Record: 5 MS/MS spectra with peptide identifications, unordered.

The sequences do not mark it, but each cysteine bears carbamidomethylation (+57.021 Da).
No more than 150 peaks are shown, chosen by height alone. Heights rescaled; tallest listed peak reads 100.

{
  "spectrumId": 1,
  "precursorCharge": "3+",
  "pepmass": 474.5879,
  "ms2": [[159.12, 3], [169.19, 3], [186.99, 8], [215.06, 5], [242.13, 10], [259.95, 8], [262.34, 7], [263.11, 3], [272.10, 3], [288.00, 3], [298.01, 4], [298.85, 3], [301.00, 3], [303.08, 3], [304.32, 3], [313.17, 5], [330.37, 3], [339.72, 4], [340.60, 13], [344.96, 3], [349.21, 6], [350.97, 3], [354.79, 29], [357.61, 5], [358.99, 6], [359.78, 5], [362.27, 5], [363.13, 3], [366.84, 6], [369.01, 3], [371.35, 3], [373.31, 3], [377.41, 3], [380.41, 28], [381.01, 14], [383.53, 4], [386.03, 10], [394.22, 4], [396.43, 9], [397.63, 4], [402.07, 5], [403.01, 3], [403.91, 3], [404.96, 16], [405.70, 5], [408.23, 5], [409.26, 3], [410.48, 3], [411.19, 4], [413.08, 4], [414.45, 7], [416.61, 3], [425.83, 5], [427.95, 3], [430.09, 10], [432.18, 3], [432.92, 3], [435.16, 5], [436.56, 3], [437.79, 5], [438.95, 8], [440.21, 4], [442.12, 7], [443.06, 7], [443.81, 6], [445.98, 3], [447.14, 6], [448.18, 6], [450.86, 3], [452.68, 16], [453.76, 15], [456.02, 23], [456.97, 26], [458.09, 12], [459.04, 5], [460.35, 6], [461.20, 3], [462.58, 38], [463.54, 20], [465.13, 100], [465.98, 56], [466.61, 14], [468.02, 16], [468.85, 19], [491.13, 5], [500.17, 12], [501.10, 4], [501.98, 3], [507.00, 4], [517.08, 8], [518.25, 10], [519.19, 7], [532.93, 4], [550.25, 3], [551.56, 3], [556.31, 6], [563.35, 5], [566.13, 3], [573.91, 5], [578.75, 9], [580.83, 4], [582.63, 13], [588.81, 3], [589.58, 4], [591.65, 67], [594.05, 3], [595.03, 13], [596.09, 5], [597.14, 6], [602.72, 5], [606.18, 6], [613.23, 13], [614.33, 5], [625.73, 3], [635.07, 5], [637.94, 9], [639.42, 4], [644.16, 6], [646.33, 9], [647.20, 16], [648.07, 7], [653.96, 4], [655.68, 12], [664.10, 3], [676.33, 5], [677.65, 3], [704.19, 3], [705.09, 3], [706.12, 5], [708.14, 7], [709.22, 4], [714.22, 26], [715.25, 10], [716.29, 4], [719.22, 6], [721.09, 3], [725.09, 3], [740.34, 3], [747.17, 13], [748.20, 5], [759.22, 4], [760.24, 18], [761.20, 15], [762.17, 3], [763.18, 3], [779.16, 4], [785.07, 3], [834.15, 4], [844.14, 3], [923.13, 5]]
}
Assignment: HRDDAITINPAAK
Conf.: 0.99
Modified residues: none; From protein: HECT-type E3 ubiquitin transferase (KP509_29G011900, A0A8T2R5R0); Protein positions: 1058-1070; Neutral mass: 1420.742 Da
What each peak is: 354.79 is b6++; 381.01 is a3; 386.03 is y4; 452.68 is b8-H2O++; 500.17 is y5; 501.10 is y5 iso1; 595.03 is b5; 596.09 is b5 iso1; 613.23 is y6; 614.33 is y6 iso1; 708.14 is b6; 709.22 is b6 iso1; 714.22 is y7; 715.25 is y7 iso1

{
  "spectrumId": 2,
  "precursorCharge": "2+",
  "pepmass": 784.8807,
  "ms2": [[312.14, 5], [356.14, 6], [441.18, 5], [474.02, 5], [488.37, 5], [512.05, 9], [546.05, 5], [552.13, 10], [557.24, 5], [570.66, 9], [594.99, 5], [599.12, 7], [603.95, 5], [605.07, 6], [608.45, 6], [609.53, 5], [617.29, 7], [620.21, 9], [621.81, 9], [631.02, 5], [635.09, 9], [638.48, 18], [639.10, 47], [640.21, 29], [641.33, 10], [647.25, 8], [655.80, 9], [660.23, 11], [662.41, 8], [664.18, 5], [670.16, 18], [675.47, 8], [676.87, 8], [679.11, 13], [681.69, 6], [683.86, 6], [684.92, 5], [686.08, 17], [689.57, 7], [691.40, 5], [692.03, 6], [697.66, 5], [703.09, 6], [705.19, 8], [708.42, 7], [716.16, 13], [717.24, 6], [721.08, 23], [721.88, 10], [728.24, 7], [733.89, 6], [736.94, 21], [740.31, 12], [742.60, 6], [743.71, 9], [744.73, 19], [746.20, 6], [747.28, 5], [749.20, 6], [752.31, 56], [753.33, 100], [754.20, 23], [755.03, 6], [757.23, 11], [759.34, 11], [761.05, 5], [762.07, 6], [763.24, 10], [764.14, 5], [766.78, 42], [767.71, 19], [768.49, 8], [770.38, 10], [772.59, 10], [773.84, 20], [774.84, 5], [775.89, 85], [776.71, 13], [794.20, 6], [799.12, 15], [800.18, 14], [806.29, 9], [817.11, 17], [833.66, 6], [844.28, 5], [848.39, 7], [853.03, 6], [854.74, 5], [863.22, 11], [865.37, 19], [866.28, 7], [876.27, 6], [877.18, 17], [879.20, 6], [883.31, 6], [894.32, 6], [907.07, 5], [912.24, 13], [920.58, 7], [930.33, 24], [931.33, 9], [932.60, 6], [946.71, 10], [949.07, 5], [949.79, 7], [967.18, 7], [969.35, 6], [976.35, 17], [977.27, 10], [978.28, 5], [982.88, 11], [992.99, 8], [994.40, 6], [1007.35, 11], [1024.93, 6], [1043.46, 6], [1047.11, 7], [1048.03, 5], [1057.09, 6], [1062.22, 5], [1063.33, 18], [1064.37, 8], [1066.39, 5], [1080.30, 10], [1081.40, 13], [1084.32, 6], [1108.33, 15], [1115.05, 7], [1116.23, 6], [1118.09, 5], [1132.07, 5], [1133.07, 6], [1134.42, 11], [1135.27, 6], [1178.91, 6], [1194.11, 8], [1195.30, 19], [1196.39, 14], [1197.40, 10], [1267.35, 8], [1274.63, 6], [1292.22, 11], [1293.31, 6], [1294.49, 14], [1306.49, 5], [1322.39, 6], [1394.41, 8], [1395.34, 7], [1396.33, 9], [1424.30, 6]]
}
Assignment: SGSAADSQIISDYVR
Conf.: 0.99
Modified residues: none; From protein: Proteasome subunit beta (KP509_24G046300, A0A8T2RW87); Protein positions: 62-76; Neutral mass: 1567.747 Da
What each peak is: 356.14 is b5-H2O; 552.13 is y4; 639.10 is y5; 686.08 is b8-H2O; 752.31 is y6; 775.89 is p-H2O++; 799.12 is b9-H2O; 817.11 is b9; 865.37 is y7; 866.28 is y7 iso1; 912.24 is b10-H2O; 930.33 is b10; 931.33 is b10 iso1; 976.35 is y8-NH3; 977.27 is y8-NH3 iso1; 1080.30 is y9; 1195.30 is y10; 1196.39 is y10 iso1; 1394.41 is b14; 1395.34 is b14 iso1

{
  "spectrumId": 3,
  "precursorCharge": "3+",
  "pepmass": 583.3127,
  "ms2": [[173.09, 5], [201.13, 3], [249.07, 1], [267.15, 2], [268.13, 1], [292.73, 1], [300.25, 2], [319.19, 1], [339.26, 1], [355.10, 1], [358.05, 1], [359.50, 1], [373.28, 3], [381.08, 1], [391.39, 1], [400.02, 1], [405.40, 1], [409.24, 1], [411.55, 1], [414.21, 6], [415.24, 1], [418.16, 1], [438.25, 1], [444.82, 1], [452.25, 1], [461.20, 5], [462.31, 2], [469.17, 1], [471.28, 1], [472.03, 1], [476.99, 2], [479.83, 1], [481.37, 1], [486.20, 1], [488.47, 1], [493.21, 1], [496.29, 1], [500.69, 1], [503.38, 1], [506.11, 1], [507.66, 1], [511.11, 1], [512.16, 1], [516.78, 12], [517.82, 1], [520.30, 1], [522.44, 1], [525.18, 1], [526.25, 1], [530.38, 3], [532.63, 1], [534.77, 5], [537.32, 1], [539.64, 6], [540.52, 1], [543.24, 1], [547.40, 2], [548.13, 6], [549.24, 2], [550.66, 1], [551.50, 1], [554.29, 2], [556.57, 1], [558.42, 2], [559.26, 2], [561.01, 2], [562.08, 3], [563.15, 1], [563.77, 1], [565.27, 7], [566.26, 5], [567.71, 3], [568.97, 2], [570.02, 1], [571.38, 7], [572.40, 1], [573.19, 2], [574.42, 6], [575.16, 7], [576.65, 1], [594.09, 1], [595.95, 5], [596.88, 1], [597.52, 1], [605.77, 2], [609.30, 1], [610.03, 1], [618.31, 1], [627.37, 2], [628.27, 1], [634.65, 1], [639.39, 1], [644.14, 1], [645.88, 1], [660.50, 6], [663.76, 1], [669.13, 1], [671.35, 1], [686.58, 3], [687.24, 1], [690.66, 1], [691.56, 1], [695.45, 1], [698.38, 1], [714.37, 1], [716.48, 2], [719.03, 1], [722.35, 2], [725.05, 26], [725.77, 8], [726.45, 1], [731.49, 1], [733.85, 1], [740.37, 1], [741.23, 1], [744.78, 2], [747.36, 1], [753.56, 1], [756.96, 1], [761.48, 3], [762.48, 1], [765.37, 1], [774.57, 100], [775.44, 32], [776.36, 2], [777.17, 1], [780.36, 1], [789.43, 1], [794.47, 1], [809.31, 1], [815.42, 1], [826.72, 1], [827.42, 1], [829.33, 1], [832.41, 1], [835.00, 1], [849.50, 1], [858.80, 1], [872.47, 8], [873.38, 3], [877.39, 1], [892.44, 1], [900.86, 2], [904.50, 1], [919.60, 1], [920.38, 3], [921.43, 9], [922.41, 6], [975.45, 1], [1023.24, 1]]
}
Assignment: SIVEELRPDFSNLTK
Conf.: 0.99
Modified residues: none; Neutral mass: 1746.916 Da
What each peak is: 173.09 is a2; 201.13 is b2; 414.21 is b7++; 461.20 is y8++; 516.78 is y13+++; 558.42 is b5; 595.95 is y10++; 660.50 is y11++; 725.05 is y12++; 774.57 is y13++; 921.43 is y8; 922.41 is y8 iso1

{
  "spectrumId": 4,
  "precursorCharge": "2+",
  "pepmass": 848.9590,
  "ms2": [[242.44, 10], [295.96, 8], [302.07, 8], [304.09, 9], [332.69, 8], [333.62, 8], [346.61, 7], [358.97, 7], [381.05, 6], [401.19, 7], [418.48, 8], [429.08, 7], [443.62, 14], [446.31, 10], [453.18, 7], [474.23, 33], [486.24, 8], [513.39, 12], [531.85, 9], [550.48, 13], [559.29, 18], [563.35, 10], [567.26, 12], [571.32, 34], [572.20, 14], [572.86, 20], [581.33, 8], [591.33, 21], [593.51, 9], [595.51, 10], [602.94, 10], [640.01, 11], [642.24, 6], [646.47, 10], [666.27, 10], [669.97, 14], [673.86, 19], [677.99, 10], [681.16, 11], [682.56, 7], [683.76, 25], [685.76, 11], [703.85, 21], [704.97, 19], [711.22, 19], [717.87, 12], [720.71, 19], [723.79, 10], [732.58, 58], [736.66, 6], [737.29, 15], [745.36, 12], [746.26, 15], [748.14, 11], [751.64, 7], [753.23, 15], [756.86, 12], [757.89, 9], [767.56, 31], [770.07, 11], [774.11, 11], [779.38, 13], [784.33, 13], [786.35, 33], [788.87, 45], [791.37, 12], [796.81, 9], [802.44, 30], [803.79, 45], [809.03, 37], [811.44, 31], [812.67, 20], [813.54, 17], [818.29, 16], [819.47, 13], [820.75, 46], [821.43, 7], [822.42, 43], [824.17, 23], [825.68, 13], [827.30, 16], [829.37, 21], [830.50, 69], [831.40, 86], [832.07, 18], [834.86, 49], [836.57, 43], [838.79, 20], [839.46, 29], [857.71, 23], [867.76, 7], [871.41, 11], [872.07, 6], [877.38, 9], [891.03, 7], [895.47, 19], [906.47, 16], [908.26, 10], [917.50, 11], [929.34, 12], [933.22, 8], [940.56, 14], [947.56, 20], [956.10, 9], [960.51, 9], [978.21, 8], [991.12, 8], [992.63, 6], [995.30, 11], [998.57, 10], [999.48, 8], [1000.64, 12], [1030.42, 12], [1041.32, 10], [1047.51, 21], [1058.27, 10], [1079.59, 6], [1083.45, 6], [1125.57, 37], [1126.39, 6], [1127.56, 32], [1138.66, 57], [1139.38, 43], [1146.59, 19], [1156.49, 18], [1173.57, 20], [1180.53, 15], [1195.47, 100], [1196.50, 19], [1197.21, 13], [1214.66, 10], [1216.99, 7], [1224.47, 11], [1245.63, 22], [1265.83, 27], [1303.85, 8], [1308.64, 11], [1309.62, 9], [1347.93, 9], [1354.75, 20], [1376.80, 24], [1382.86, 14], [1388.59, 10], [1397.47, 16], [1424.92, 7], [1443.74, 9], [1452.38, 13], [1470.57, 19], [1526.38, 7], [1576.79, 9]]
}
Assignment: GIAFLGPPAAPMAALGDK
Conf.: 0.99
Modified residues: none; From protein: Acetyl-CoA carboxylase (KP509_39G027900, A0A8T2Q013); Protein positions: 148-165; Neutral mass: 1695.903 Da
What each peak is: 302.07 is y3-NH3; 559.29 is b6; 802.44 is y8; 820.75 is y17++; 895.47 is b10; 992.63 is b11; 1138.66 is y12; 1195.47 is y13; 1196.50 is y13 iso1; 1265.83 is b14; 1308.64 is y14; 1309.62 is y14 iso1

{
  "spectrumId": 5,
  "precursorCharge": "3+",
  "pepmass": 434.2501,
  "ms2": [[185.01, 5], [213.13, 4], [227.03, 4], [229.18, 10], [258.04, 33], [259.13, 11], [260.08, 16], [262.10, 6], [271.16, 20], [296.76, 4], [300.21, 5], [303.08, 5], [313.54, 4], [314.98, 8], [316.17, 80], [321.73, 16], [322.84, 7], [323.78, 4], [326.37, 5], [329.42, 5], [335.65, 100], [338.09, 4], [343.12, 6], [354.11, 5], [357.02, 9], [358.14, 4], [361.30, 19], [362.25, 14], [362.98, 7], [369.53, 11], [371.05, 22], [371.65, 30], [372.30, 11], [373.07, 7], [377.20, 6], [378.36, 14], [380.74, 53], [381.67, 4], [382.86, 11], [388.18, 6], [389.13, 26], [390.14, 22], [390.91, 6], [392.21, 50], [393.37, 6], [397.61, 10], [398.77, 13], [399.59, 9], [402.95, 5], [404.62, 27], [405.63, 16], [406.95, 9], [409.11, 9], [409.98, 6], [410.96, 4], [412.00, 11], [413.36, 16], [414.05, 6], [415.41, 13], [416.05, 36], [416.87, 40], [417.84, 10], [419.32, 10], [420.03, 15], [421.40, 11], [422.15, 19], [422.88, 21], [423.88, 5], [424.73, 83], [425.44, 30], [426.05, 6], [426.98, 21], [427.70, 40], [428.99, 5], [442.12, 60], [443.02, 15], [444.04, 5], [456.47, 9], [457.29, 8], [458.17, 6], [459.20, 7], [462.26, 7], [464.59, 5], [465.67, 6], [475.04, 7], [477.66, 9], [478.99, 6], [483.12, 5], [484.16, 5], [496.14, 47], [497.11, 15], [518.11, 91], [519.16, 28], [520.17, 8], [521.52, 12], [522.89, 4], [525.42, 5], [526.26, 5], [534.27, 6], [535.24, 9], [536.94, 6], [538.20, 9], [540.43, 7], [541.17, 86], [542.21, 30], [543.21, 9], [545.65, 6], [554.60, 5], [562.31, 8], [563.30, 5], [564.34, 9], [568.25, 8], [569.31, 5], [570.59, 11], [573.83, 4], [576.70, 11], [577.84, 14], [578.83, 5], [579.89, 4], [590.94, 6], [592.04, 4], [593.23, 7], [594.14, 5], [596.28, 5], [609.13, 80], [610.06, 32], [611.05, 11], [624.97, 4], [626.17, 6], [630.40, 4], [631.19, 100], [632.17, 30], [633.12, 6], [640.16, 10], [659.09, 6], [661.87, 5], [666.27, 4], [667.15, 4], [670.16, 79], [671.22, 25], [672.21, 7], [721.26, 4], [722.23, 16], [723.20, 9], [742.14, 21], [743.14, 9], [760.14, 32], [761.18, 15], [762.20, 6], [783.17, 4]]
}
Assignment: KELAVEIEELK
Conf.: 0.99
Modified residues: none; From protein: Cyanobacterial aminoacyl-tRNA synthetase CAAD domain-containing protein (KP509_08G028200, A0A8T2U4G1); Protein positions: 153-163; Neutral mass: 1299.728 Da
What each peak is: 258.04 is b2; 260.08 is y2; 271.16 is b5++; 316.17 is y5++; 335.65 is b6++; 343.12 is a3; 371.05 is b3; 380.74 is y6++; 389.13 is y3; 392.21 is b7++; 442.12 is b4; 443.02 is b4 iso1; 518.11 is y4; 519.16 is y4 iso1; 541.17 is b5; 542.21 is b5 iso1; 577.84 is b10++ or y10-H2O++; 631.19 is y5; 632.17 is y5 iso1; 670.16 is b6; 671.22 is b6 iso1; 760.14 is y6; 761.18 is y6 iso1

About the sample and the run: The sample material stems from Ceratopteris richardii. Peptides were produced with trypsin as the protease. The mass spectrometer used for acquisition was Orbitrap Fusion. Low-resolution MS/MS; allow 0.5 m/z on fragment masses.